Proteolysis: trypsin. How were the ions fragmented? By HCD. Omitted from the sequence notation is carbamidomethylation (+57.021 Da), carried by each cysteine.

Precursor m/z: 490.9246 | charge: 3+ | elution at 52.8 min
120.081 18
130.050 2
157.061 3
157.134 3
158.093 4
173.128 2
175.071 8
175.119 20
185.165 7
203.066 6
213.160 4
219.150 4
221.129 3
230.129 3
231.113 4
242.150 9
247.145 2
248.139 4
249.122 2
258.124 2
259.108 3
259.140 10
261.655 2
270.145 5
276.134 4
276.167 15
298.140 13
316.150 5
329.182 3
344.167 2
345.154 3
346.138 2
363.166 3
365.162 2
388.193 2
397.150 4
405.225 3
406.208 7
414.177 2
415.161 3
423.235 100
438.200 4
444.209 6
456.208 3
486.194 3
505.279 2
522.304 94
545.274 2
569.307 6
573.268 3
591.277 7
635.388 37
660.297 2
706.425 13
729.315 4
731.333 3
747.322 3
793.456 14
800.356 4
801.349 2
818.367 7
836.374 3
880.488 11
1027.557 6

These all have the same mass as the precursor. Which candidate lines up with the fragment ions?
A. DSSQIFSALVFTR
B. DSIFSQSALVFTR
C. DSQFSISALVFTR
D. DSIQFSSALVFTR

Candidate D: DSIQFSSALVFTR. Ion types: b and y; matched: 10 for A, 11 for B, 10 for C and 15 for D.

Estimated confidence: confident, 99%
Fragment assignments: 175.119 y1+; 276.167 y2+; 423.235 y3+; 522.304 y4+; 261.655 y4++; 635.388 y5+; 706.425 y6+; 793.456 y7+; 880.488 y8+; 1027.557 y9+; 203.066 b2+; 316.150 b3+; 444.209 b4+; 591.277 b5+; 836.374 b8+; 158.093 y1-NH3+; 259.140 y2-NH3+; 405.225 y3-H2O+; 406.208 y3-NH3+; 505.279 y4-NH3+; 569.307 y10-H2O++; 298.140 b3-H2O+; 573.268 b5-H2O+; 660.297 b6-H2O+; 818.367 b8-H2O+; 175.071 a2+; 185.165 int(LV-CO); 213.160 int(LV); 219.150 int(VF-CO); 221.129 int(FT-CO); 231.113 int(FT-H2O); 242.150 int(IQ); 247.145 int(VF); 248.139 int(QF-CO); 249.122 int(FT); 276.134 int(QF); 329.182 int(SIQ); 345.154 int(QFS-H2O); 363.166 int(QFS); 120.081 imm(F)